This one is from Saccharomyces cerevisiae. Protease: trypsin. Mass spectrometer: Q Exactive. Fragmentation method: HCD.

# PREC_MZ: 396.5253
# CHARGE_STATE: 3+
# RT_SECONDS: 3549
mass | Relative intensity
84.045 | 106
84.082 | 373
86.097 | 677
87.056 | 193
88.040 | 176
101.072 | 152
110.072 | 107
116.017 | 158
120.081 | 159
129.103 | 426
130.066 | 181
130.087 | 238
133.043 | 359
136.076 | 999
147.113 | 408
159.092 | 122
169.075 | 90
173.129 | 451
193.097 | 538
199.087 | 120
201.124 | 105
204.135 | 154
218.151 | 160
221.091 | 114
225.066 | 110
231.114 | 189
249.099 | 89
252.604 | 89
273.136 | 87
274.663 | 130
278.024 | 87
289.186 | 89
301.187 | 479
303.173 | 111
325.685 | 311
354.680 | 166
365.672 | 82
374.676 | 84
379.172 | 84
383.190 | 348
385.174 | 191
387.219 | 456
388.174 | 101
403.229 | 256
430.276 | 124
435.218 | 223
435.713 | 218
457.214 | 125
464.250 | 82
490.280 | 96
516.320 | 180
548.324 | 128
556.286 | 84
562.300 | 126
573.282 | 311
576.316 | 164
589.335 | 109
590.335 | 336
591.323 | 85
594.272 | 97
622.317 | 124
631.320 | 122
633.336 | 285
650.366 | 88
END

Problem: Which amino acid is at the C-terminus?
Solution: Residue: lysine (K).

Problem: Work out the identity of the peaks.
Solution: 136.076 imm Y | 301.187 y3 | 129.103 y1-H2O | 147.113 y1 | 84.082 imm K-NH3 | 130.087 y1-NH3 | 435.218 y8-H2O++ | 435.713 y8-NH3++ | 87.056 a1 | 204.135 y2 | 101.072 imm Q | 622.317 y6 | 159.092 imm W | 110.072 imm H | 84.045 imm Q-NH3 | 273.136 a2 | 464.250 y4

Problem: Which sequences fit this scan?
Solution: NWQHSAYPGK (prob. 0.99)

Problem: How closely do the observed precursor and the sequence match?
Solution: Since the calculated m/z is 396.5246, the error works out to +1.8 ppm.

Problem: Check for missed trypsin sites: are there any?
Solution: None present.

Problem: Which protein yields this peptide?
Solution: Sister chromatid cohesion protein PDS5 (PDS5, Q04264), residues 1130 to 1139.

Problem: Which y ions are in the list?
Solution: y1, y2, y3, y4 and y6.